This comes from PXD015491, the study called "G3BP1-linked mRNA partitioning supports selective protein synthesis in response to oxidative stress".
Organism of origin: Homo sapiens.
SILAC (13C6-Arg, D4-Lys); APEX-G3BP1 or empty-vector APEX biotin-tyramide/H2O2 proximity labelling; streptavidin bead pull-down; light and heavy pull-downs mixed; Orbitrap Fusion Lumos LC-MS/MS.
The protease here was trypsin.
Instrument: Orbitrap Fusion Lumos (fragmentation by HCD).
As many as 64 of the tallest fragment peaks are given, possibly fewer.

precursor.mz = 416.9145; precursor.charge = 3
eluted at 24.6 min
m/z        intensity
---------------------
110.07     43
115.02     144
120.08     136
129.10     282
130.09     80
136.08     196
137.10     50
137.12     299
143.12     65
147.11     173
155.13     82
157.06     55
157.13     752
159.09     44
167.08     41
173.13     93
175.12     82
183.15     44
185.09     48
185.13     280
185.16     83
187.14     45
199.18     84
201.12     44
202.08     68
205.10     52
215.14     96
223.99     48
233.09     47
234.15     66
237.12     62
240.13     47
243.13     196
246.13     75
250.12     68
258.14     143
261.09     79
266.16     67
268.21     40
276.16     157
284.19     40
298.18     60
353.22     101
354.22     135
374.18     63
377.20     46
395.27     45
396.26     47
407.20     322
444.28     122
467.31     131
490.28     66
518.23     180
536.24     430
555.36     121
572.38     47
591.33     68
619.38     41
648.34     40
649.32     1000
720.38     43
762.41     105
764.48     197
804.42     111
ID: SNFK(+8.01)PSLLAQK(+8.01) [toss-up]
Neutral mass: 1247.722 Da
Fragment ions: 120.08 immonium F, 137.12 y1-H2O+, 155.13 y1+, 202.08 b2+, 243.13 b4++, 266.16 y2-NH3+, 354.22 y3+, 467.31 y4+, 764.48 y7+